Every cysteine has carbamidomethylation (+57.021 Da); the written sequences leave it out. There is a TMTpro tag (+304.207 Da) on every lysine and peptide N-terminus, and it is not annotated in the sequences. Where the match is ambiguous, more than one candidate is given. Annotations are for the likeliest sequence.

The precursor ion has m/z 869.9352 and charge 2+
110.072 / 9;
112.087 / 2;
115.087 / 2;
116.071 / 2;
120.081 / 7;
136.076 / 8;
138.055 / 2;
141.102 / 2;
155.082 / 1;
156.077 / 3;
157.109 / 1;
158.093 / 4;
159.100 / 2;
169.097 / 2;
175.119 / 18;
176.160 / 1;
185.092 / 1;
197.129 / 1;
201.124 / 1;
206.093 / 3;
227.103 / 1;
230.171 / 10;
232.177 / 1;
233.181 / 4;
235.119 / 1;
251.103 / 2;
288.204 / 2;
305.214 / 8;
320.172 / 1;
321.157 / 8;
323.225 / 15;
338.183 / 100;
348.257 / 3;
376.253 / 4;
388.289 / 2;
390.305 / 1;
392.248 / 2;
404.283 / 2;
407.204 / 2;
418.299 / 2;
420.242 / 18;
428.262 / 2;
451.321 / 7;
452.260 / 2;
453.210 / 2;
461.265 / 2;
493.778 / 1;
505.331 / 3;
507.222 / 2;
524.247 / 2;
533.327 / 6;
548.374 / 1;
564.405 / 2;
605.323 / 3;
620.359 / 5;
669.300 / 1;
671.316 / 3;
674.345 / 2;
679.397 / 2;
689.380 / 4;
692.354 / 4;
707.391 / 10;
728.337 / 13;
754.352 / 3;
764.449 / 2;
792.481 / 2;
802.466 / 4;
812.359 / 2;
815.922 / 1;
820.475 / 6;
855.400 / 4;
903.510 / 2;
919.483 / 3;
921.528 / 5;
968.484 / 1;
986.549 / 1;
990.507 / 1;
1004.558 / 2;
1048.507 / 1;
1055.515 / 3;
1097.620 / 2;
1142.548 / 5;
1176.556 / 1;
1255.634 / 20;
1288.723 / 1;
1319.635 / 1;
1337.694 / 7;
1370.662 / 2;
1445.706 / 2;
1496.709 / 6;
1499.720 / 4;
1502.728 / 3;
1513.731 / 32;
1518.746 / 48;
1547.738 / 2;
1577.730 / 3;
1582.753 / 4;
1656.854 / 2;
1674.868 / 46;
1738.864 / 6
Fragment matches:
y1: 175.119
y2: 338.183
y3: 453.210
y4: 524.247
y5: 671.316
y11: 1319.635
b1: 420.242
b2: 533.327
b3: 620.359
b4: 707.391
b5: 820.475
b6: 921.528
y1-H2O: 157.109
y1-NH3: 158.093
y2-H2O: 320.172
y2-NH3: 321.157
y4-NH3: 507.222
y6-CH4SO: 754.352
y7-CH4SO: 855.400
y8-CH4SO: 968.484
y9-CH4SO: 1055.515
y10-CH4SO: 1142.548
y11-CH4SO: 1255.634
b4-H2O: 689.380
b5-H2O: 802.466
b6-H2O: 903.510
b7-CH4SO: 1004.558
b10-CH4SO: 1337.694
a1: 392.248
a2: 505.331
a4: 679.397
a5: 792.481
precursor: 1738.864
imm. R-NH3: 112.087
imm. F: 120.081
imm. Y: 136.076
cleaved tag: 305.214
Likeliest peptide: DISSITM[+15.9949]FADYR
Probability correct: 99%
Also possible: none in contention
Precursor error: -0.6 ppm
Share of listed intensity explained: 49%
Backbone bonds with an ion: 11 of 11
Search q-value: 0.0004
Taxon: Homo sapiens
Neutral mass: 1737.856 Da
Stretches of unproven order: none

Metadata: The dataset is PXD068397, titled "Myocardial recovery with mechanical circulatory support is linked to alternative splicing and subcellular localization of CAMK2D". Sample source (organism): Homo sapiens. Peptides were produced with trypsin as the protease. The peptides were measured on Q Exactive HF-X. Fragment peaks have been charge-reduced to 1+ wherever their charge could be determined.